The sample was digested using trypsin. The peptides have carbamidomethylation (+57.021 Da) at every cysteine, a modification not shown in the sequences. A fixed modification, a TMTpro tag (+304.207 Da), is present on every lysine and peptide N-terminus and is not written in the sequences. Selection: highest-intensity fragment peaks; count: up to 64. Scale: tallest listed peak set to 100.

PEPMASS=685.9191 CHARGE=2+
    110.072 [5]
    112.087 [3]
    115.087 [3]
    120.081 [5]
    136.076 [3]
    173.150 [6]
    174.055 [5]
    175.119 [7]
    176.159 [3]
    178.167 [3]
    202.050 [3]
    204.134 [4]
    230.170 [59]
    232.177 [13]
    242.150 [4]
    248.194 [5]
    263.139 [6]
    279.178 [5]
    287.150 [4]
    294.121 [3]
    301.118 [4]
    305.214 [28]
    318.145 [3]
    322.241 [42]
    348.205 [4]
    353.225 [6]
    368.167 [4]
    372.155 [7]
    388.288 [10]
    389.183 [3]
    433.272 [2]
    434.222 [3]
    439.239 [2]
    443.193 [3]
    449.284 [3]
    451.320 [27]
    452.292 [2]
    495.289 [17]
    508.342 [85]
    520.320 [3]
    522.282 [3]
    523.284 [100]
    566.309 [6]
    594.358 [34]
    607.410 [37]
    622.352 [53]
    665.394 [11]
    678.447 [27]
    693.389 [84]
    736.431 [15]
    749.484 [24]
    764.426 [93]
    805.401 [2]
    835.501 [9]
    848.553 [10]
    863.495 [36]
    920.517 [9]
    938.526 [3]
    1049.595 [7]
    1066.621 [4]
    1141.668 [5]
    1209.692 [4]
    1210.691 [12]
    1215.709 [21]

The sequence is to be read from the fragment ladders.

Neutral precursor mass: 1369.824 Da, from m/z 685.9191 at charge 2+.

y ions in order from the C-terminus, measured from water plus a proton (19.018):
y1 451.320: +432.302 = K(+304.21)
y2 508.342: +57.022 = G
y3 607.410: +99.068 = V
y4 678.447: +71.037 = A
y5 749.484: +71.037 = A
y6 848.553: +99.069 = V
Final y -> MH+: 522.28 = a mass that would fit A + M(+15.99), or M + S, after taking off the terminal +304.21

b ladder as read from the N-terminus, with a proton (1.007) as the base:
b(n) 523.284: +522.277 = a mass that would fit A + M(+15.99), or M + S, after taking off the terminal +304.21
b(n) 622.352: +99.068 = V
b(n) 693.389: +71.037 = A
b(n) 764.426: +71.037 = A
b(n) 863.495: +99.069 = V
b(n) 920.517: +57.022 = G
Delta (MH+ - H2O - last b): 432.30 = K(+304.21)

So far the sequence reads [522.277]VAAVGK, with masses in place of the unread parts.

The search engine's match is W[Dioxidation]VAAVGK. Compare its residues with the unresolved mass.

522.277: [TMTpro]-W[Dioxidation], 522.276 by calculation
Calculated mass 1369.821 Da; observed 1369.824 Da.

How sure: probable, 90%
Fragment matches: 523.284 b1+, 764.426 b4+, 508.342 y2+, 693.389 b3+, 622.352 b2+, 607.410 y3+, 863.495 b5+, 594.358 a2+, 305.214 whole tag, 678.447 y4+, 451.320 y1+, 749.484 y5+, 495.289 a1+, 736.431 a4+, 665.394 a3+, 848.553 y6+, 920.517 b6+, 835.501 a5+, 242.150 internal-VAA